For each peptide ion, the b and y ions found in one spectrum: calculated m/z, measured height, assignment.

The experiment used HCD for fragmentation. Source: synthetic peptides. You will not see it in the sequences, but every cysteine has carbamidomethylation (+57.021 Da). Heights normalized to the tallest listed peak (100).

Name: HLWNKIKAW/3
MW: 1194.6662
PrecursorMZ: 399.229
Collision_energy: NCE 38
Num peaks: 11
205.0972 30 y1
251.1503 100 b2
276.1343 14 y2
323.2078 5 y5^2+
404.2292 26 y3
437.2296 15 b3
517.3133 8 y4
551.2725 6 b4
645.4083 4 y5
679.3674 3 b5
759.4512 4 y6

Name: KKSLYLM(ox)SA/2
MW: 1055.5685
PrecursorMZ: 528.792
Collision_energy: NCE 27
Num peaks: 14
177.0870 100 y2
257.1972 16 b2
324.1224 71 y3
437.2065 23 y4
440.7517 59 b7^2+
457.3133 32 b4
484.2677 40 b8^2+
600.2698 16 y5
620.3766 46 b5
713.3538 21 y6
733.4607 70 b6
800.3859 7 y7
880.4961 75 b7
928.4808 20 y8

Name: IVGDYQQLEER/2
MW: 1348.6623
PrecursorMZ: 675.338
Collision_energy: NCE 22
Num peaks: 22
175.1190 8 y1
213.1598 100 b2
270.1812 10 b3
304.1616 16 y2
385.2082 17 b4
433.2041 20 y3
483.2380 5 y7^2+
546.2882 16 y4
548.2715 8 b5
569.2622 25 y9^2+
618.7964 47 y10^2+
674.3468 21 y5
676.3301 7 b6
802.4053 17 y6
804.3887 4 b7
917.4727 4 b8
965.4687 14 y7
1046.5153 2 b9
1080.4956 6 y8
1137.5171 96 y9
1175.5579 1 b10
1236.5854 5 y10

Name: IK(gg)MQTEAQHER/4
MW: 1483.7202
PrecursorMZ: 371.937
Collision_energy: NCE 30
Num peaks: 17
175.1190 36 y1
178.6183 4 b2^2+
221.1139 17 y3^2+
304.1616 47 y2
320.6617 38 y5^2+
356.2292 11 b2
385.1830 14 y6^2+
435.7068 32 y7^2+
441.2205 100 y3
487.2697 10 b3
499.7361 6 y8^2+
565.2564 13 y9^2+
569.2791 43 y4
640.3162 83 y5
769.3588 34 y6
870.4064 45 y7
998.4650 11 y8

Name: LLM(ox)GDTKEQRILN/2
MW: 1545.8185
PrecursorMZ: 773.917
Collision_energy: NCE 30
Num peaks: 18
133.0608 19 y1
227.1754 38 b2
246.1448 8 y2
374.2108 14 b3
546.2592 16 b5
587.3148 11 y10^2+
594.8057 38 b10^2+
643.3886 24 y5
651.3477 24 b11^2+
660.8325 100 y11^2+
707.8898 51 b12^2+
717.3745 43 y12^2+
772.4312 32 y6
900.5261 19 y7
1001.5738 32 y8
1116.6007 16 y9
1173.6222 43 y10
1320.6576 16 y11

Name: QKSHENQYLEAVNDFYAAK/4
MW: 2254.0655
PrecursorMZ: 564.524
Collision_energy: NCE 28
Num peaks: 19
147.1128 11 y1
218.1499 8 y2
289.1870 13 y3
414.6980 8 y7^2+
419.8668 5 b10^3+
426.7016 6 b7^2+
452.2504 24 y4
464.2322 5 y8^2+
508.2332 23 b8^2+
599.3188 23 y5
629.2966 66 b10^2+
656.3025 46 b16^3+
664.8151 94 b11^2+
714.3457 49 y6
828.3887 100 y7
828.8843 8 b14^2+
927.4570 8 y8
998.4942 6 y9
1128.5432 4 b9

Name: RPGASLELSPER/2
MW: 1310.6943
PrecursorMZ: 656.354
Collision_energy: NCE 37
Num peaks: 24
175.1190 100 y1
254.1611 6 b2
304.1616 3 y2
311.1826 3 b3
356.1928 5 b7^2+
382.2197 2 b4
401.2143 14 y3
456.2509 4 b9^2+
469.2518 4 b5
488.2463 11 y4
569.2986 4 b11^2+
578.3038 12 y11^2+
582.3358 7 b6
601.3304 36 y5
711.3784 49 b7
730.3730 11 y6
824.4625 15 b8
843.4570 10 y7
911.4945 36 b9
930.4891 10 y8
1001.5262 8 y9
1058.5476 21 y10
1137.5898 27 b11
1155.6005 61 y11

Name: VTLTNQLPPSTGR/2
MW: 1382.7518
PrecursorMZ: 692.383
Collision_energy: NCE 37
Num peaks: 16
175.1190 6 y1
201.1234 7 b2
232.1404 2 y2
307.6665 2 y6^2+
333.1881 2 y3
415.2551 2 b4
420.2201 2 y4
517.2729 7 y5
529.2980 2 b5
614.3256 100 y6
657.3566 3 b6
727.4097 20 y7
855.4683 6 y8
969.5112 13 y9
1070.5588 13 y10
1183.6429 3 y11

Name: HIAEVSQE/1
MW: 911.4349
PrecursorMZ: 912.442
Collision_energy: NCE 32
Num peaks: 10
251.1503 100 b2
276.1190 9 y2
322.1874 29 b3
363.1510 13 y3
451.2299 81 b4
462.2195 6 y4
550.2984 68 b5
637.3304 17 b6
662.2991 12 y6
765.3890 13 b7

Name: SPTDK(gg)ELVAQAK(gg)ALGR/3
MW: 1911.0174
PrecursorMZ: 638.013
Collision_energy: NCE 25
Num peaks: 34
175.1190 15 y1
185.0921 14 b2
232.1404 53 y2
329.7034 13 y5^2+
345.2245 23 y3
365.2219 24 y6^2+
401.1667 9 b4
416.2616 59 y4
429.2512 15 y7^2+
443.2193 9 b7^2+
464.7698 77 y8^2+
492.7535 27 b8^2+
514.3040 25 y9^2+
528.2720 18 b9^2+
592.3013 24 b10^2+
627.8199 9 b11^2+
635.3673 12 y11^2+
643.3046 8 b5
658.3995 72 y5
729.4366 100 y6
748.8888 29 b12^2+
756.4363 13 y12^2+
772.3472 18 b6
784.4073 21 b13^2+
813.9497 27 y13^2+
840.9494 28 b14^2+
857.4952 59 y7
864.4736 52 y14^2+
869.4601 6 b15^2+
885.4312 40 b7
928.5323 63 y8
984.4996 57 b8
1055.5367 34 b9
1183.5953 10 b10

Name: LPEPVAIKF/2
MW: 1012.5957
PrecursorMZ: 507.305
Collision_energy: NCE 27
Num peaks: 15
166.0863 19 y1
211.1441 13 b2
294.1812 20 y2
337.7154 6 y6^2+
340.1867 16 b3
407.2653 3 y3
450.7631 100 y8^2+
478.3024 5 y4
536.3079 2 b5
577.3708 2 y5
607.3450 18 b6
674.4236 54 y6
720.4291 18 b7
803.4662 17 y7
900.5189 20 y8

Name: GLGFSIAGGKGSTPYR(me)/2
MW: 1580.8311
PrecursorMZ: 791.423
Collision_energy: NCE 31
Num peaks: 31
171.1128 7 b2
189.1346 9 y1
228.1343 18 b3
375.2027 6 b4
449.2507 10 y3
462.2347 9 b5
468.7485 4 y9^2+
504.2671 16 y10^2+
550.2984 4 y4
560.8091 13 y11^2+
575.3188 3 b6
604.3251 29 y12^2+
637.3304 6 y5
677.8593 13 y13^2+
694.3519 36 y6
697.3591 2 b15^2+
706.3701 38 y14^2+
762.9121 4 y15^2+
822.4468 11 y7
879.4683 21 y8
888.4938 3 b10
936.4897 87 y9
945.5153 2 b11
1007.5269 100 y10
1032.5472 2 b12
1120.6110 24 y11
1133.5950 3 b13
1207.6429 32 y12
1354.7114 2 y13
1393.7111 2 b15
1411.7328 3 y14